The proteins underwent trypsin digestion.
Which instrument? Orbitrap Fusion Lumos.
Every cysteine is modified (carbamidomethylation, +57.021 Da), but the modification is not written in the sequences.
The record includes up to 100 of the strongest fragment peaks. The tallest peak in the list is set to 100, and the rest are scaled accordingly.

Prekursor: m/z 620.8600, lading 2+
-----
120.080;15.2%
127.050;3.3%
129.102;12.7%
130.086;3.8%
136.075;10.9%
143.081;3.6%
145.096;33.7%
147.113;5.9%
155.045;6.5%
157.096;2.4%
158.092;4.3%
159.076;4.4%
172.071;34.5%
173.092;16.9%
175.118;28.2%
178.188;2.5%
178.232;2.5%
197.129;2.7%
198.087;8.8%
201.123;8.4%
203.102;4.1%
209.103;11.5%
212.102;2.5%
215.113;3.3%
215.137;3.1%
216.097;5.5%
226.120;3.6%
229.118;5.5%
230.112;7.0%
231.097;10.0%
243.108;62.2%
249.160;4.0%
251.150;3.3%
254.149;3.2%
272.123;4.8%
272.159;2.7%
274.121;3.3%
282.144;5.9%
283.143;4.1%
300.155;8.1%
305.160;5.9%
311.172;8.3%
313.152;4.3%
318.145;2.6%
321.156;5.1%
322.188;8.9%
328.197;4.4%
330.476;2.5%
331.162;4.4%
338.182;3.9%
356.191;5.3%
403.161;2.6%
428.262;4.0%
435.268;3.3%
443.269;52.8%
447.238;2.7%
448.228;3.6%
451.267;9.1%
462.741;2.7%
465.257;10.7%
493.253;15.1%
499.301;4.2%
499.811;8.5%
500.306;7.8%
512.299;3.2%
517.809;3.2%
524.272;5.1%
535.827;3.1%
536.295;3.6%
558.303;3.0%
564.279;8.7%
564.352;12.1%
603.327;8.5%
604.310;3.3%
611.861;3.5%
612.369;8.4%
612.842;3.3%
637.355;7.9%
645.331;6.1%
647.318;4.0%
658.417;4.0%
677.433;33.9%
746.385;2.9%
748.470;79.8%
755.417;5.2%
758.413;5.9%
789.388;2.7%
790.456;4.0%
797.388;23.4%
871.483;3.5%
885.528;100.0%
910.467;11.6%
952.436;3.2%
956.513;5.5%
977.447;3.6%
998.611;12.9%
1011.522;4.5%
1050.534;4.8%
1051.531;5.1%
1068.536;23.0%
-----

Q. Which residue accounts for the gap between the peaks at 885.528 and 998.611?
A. Difference 113.083, in line with leucine or isoleucine (L/I) (residue mass 113.084).

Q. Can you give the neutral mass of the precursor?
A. Take the m/z, subtract 1.00728, multiply what remains by 2, and you get 1239.705 Da.

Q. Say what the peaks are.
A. y1 +R 175.12, y2 +Y 338.18, y3 +L 451.27, y4 +L 564.35, y5 +I 677.43, y6 +A 748.47, y7 +H 885.53, y7(2+) 443.27, y8 +I 998.61, y8(2+) 499.81, b2 +GN 172.07, b3 +A 243.11, b4 +I 356.19, b5 +H 493.25, b8 +AIL 790.46, y1-NH3 158.09, y2-NH3 321.16, b2-NH3 155.05, a3 215.11, a4 328.20, a5 465.26, precursor-H2O(2+) 611.86, int. HA 209.10, int. IH 251.15, int. AIH 322.19, int. IHAI 435.27, imm(Y) 136.08

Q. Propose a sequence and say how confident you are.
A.
1) GNAIHAILLYR | confident

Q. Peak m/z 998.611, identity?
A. m/z 998.611 is labelled y8, which refers to the last 8 residues (IHAILLYR), charge 1+.

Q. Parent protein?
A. Carnitine O-palmitoyltransferase 1, liver isoform (CPT1A, P50416), residues 273 to 283.